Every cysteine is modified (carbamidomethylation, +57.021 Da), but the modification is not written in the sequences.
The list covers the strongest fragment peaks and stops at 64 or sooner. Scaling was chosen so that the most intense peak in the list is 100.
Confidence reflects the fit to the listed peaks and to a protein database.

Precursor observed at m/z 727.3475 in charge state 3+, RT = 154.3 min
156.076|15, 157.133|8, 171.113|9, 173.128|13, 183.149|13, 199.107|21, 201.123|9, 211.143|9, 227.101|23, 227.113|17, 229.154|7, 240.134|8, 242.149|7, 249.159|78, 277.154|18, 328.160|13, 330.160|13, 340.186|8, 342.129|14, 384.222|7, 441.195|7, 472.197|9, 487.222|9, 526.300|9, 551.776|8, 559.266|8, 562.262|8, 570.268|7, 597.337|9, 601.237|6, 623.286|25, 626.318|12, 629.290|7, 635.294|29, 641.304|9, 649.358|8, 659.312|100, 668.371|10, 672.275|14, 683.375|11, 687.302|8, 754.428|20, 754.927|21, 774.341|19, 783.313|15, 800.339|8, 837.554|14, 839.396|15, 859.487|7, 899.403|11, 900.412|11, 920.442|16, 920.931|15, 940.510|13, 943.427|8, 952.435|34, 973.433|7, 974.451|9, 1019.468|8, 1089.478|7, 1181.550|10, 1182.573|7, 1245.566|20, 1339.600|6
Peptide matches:
1) YLPELM[Oxidation]AEKDSLDPSFTHA [confident]
Formula: C97H146N22O33S
Mass error: +2.9 ppm
Share of listed intensity explained: 46%
Cleavages seen: 9 of 18
Precursor neutral mass: 2179.021 Da
Order taken from the database: Y1-L2, P3-E4, L5-K9, S11-L12, S15-F16, H18-A19
Labelled peaks: 659.312 y(6), 249.159 a(2), 952.435 y(17)(2+), 635.294 y(17)(3+), 774.341 y(7), 277.154 b(2), 227.113 y(2), 920.442 y(17)-CH4SO(2+), 839.396 y(15)(2+), 330.160 y(6)(2+), 328.160 y(3), 641.304 y(6)-H2O, 487.222 int. PELM[Oxidation], 974.451 y(9), 340.186 int. LPE, 687.302 int. PELM[Oxidation]AE, 562.262 y(5), 943.427 y(17)-H2O(2+), 570.268 int. PSFTH, 1089.478 y(10)
Probable second peptide in the scan: KKPALVSIPEDVVQAEAGGMH/3 at m/z 726.05, with 156.076 y(1), 472.197 y(5), 601.237 y(6), 672.275 y(7), 800.339 y(8), 837.554 b(8), 899.403 y(9), 1339.600 y(13)

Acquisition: The analysed material came from Homo sapiens. Sample conditions: strain: K562; treatment: none (nuclear proteome); extract: nuclear extract, FASP digest; method: label-free, UPS2 spike-in. Fragmentation type: HCD.